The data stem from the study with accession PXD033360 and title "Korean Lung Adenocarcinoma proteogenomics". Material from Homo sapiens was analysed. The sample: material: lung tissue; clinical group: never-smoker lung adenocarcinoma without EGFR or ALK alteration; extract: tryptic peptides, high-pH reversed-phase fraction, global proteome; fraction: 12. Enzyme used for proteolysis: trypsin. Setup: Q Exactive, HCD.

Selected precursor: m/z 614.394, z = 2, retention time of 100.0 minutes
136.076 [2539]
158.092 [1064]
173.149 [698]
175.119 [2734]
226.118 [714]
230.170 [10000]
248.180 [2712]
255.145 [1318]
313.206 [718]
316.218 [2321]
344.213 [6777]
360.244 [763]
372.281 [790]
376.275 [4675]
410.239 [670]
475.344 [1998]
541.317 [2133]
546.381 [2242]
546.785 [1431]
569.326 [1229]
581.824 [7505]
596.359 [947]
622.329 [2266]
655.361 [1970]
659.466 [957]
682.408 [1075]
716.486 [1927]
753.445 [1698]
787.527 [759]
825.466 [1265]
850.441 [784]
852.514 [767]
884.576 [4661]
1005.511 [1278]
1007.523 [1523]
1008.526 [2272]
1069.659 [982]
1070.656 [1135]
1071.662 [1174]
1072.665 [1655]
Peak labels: {"230.170": "intact tag", "344.213": "b1", "376.275": "y1", "884.576": "y7", "316.218": "a1", "546.381": "y3", "475.344": "y2", "716.486": "y5", "753.445": "b6", "569.326": "b4", "682.408": "b5", "659.466": "y4", "852.514": "b7", "787.527": "y6", "226.118": "internal PAG", "410.239": "internal PAGLA"}
Match: [TMT6plex]-NPAGLAVK[TMT6plex]
Assignment confidence: 0.99
Other contenders: none found
Modifications: a TMT 6/10/11-plex tag on the N-terminus and a TMT 6/10/11-plex tag on K8
Molecular formula: C50[13C]8H100N12[15N]2O14
Monoisotopic mass: 1226.7753 Da
Bond coverage: 7 of 7
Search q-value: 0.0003
Source protein: Protein WWC3 (WWC3, Q9ULE0)
Residues: 750-757
Species: Homo sapiens